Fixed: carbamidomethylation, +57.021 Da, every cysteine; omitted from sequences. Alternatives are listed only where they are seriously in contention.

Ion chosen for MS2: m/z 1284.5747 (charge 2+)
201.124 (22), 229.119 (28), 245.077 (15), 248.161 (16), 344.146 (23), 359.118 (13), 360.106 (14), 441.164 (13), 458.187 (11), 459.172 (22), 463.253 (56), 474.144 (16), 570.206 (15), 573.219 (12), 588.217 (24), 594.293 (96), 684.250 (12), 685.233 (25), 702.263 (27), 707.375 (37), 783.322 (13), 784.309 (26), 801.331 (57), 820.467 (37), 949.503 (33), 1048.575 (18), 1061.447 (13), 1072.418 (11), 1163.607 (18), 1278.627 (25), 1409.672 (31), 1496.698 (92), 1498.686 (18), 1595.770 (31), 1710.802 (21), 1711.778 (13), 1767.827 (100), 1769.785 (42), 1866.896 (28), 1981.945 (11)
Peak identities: a2 = 201.124 | b2 = 229.119 | int. DE = 245.077 | y2 = 248.161 | b3 = 344.146 | int. DEN = 359.118 | int. DDE = 360.106 | b4-H2O = 441.164 | int. DENV = 458.187 | b4 = 459.172 | y4 = 463.253 | b5-H2O = 570.206 | b5 = 588.217 | y5 = 594.293 | b6-H2O = 684.250 | b6-NH3 = 685.233 | b6 = 702.263 | y6 = 707.375 | b7-H2O = 783.322 | b7-NH3 = 784.309 | b7 = 801.331 | y7 = 820.467 | y8 = 949.503 | y9 = 1048.575 | y10 = 1163.607 | y11 = 1278.627 | y12 = 1409.672 | y13 = 1496.698 | y14 = 1595.770 | y15 = 1710.802 | y16 = 1767.827 | y17 = 1866.896
Assignment: DLDDENVGDVSMDDVELIMSQTK (confident)
Modified residues: none; Formula: C104H170N26O45S2; Calculated monoisotopic mass: 2567.1255 Da; Mass error: +3.6 ppm; Share of listed intensity explained: 88%; Cleavages seen: 19 of 22; Residues whose order the peaks leave open: D1-L2, S20-Q21, T22-K23

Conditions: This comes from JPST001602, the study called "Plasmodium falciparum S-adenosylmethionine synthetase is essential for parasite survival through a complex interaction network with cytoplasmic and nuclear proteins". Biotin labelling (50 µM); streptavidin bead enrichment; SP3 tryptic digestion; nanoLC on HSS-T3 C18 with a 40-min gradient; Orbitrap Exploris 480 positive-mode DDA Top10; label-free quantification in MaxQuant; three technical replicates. Conditions of this sample: organism: Plasmodium falciparum; strain: NF54; extract: streptavidin pull-down of biotinylated proteins; method: nanoLC-MS/MS Orbitrap Exploris 480 DDA positive mode. The sample was digested using trypsin. Fragmentation technique: HCD.